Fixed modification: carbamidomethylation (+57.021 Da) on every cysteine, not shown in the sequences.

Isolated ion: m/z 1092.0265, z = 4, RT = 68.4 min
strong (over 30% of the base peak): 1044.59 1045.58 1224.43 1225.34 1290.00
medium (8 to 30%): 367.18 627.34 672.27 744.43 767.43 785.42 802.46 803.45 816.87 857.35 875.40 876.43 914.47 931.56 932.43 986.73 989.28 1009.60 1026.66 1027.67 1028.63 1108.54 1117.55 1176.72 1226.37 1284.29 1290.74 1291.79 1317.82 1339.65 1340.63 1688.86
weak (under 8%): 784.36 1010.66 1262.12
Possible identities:
1. TTDVTGNIELPEGTEMVMPGDNTTMSVHLIHPVAMEEQLK (tentative)
Measured neutral mass: 4364.077 Da
Fragment annotation:
* 672.27 = b7-NH3
* 785.42 = b8-NH3
* 802.46 = b8
* 803.45 = b8 iso1
* 816.87 = y22+++
* 914.47 = b9-NH3
* 931.56 = b9
* 932.43 = b9 iso1
* 1044.59 = y9 or b10
* 1224.43 = y22++
* 1290.00 = y23++
* 1339.65 = y24++
* 1688.86 = b16

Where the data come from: Biological source: Cutibacterium granulosum DSM 20700. Proteolysis: trypsin. MS/MS on Orbitrap Fusion Lumos, fragmentation by CID. Low-resolution MS/MS; allow 0.5 m/z on fragment masses.